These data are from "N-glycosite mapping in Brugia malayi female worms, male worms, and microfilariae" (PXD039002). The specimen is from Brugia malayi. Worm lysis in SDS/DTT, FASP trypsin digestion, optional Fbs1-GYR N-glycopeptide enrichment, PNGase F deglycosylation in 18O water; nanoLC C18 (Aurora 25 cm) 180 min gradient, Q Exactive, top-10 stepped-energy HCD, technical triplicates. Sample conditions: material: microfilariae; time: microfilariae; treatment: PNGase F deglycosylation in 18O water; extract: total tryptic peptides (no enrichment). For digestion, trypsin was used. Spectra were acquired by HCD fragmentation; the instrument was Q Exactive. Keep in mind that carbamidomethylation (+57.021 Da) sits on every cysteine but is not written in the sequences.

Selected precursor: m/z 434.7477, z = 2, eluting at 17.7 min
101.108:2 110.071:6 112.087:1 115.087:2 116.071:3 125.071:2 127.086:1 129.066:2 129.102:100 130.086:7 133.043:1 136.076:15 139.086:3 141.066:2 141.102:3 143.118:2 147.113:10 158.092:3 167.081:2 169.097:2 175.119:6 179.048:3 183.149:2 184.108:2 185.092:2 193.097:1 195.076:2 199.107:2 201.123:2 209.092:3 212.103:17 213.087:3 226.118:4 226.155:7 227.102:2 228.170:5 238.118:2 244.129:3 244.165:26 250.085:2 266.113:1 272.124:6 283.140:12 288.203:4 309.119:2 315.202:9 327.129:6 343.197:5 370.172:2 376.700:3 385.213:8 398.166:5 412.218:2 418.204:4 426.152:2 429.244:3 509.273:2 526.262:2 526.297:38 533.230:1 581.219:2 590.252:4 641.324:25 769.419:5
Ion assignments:
  147.113 y1 +K
  244.165 y2 +P
  315.202 y3 +A
  429.244 y4 +N
  526.297 y5 +P
  641.324 y6 +D
  769.419 y7 +K
  385.213 y7^2
  228.170 b2 +VK
  343.197 b3 +D
  129.102 y1-H2O
  130.086 y1-NH3
  226.155 y2-H2O
  412.218 y4-NH3
  509.273 y5-NH3
  376.700 y7-NH3^2
  283.140 int PNA
  327.129 int DPN
  398.166 int DPNA
  101.108 imm. K
What it could be:
  VKDPNAPK 99%
Elemental formula: C38H65N11O12
Precursor error: -0.7 ppm
Intensity explained: 67%
Bonds covered: 7 of 7
Precursor neutral mass: 867.481 Da